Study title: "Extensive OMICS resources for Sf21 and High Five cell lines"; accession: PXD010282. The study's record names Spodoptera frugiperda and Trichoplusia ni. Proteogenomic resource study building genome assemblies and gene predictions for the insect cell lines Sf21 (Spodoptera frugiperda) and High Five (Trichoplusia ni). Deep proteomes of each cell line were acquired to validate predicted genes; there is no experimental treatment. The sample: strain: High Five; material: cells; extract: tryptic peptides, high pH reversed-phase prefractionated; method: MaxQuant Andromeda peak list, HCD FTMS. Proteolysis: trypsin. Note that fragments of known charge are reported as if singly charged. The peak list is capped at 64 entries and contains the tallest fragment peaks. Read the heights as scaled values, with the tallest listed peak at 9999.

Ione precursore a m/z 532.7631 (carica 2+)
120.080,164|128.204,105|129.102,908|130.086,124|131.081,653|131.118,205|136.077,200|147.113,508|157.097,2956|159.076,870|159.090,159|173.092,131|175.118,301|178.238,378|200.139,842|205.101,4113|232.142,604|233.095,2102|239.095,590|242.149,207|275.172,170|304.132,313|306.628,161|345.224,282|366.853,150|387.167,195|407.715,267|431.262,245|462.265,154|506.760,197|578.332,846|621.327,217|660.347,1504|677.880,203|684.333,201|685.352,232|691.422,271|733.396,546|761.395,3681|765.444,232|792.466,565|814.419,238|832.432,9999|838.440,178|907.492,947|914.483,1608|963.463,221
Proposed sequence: TMATEWIGR [99%]
Modifications: none | Calculated monoisotopic mass: 1063.5121 Da | Precursor error: -0.4 ppm | Cleavages seen: 7 of 8
Fragment annotation: 832.432 y7, 205.101 a2, 761.395 y6, 233.095 b2, 660.347 y5, 232.142 y2, 304.132 b3, 175.118 y1, 345.224 y3, 407.715 y7-H2O^2, 814.419 y7-H2O, 963.463 y8, 387.167 b4-H2O, 159.090 imm W, 173.092 internal-AT